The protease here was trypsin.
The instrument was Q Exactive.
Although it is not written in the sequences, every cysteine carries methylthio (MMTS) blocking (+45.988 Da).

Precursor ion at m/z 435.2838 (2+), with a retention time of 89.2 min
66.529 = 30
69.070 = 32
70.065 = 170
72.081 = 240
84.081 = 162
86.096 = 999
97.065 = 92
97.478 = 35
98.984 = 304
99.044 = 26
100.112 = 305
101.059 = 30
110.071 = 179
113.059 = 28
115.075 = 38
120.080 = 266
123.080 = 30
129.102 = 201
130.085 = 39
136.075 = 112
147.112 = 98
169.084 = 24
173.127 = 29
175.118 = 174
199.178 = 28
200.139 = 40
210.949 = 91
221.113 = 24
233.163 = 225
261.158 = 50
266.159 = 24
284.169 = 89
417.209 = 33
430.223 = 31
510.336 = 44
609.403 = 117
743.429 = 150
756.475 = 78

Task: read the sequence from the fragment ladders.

With m/z 435.2838 and charge 2+, the precursor has a neutral mass of 868.553 Da.

The y series goes from the C-terminus, and its starting value is water plus a proton (19.018):
y1 147.112: +128.094 = K
y2 284.169: +137.057 = H
y4 510.336: +226.167 = a gap consistent with L/I + L/I
y5 609.403: +99.067 = V
y6 756.475: +147.072 = F
Mass difference, last y ion to MH+: 113.09 = L/I

From these steps alone: LFV<226.167>HK. Leu and Ile weigh the same, so both are written L.

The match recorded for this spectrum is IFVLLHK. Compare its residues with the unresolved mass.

226.167 = LL (calculated 226.168)
Calculated mass 868.553 Da; observed 868.553 Da.

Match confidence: 99%
Annotated peaks: 147.112 [y1 +K]; 284.169 [y2 +H]; 510.336 [y4 +LL]; 609.403 [y5 +V]; 756.475 [y6 +F]; 261.158 [b2 +IF]; 129.102 [y1-H2O]; 130.085 [y1-NH3]; 266.159 [y2-H2O]; 233.163 [a2]; 72.081 [immonium V]; 84.081 [immonium K-NH3]; 86.096 [immonium L/I]; 110.071 [immonium H]; 120.080 [immonium F]